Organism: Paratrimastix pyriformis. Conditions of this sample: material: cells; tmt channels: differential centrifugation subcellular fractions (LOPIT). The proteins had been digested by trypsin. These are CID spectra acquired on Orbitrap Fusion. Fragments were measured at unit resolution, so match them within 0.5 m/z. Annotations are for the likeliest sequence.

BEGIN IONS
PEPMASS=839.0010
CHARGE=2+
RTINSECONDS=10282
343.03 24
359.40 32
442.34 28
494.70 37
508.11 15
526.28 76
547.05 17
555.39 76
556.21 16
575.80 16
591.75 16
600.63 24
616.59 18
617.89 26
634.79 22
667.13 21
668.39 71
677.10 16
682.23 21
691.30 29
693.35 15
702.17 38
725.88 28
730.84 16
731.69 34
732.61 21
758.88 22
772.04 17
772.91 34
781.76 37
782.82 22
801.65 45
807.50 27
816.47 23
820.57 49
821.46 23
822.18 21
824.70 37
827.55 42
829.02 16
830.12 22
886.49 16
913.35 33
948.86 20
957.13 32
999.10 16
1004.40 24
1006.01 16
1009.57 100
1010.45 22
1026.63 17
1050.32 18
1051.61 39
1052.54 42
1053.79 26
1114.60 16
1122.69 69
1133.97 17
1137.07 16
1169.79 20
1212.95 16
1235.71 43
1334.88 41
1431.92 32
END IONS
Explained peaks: 442.34 (b2), 555.39 (b3), 556.21 (b3 13C), 830.12 (prec-H2O^2), 1009.57 (y9), 1010.45 (y9 13C), 1122.69 (y10), 1169.79 (b9), 1235.71 (y11), 1334.88 (y12), 1431.92 (b11)
Likeliest peptide: [TMT6plex]-IVLLPLSGFFDAR
Assignment confidence: 99%
PTMs: a TMT 6/10/11-plex tag on the N-terminus
Elemental formula: C78[13C]4H130N17[15N]O19
Intensity explained: 25%
Protein: Phosphatidylinositol glycan anchor biosynthesis class U protein (PAPYR_446, A0ABQ8UVR3)
Protein's organism: Paratrimastix pyriformis
Residues whose order the peaks leave open: P5-F9, F10-D11, A12-R13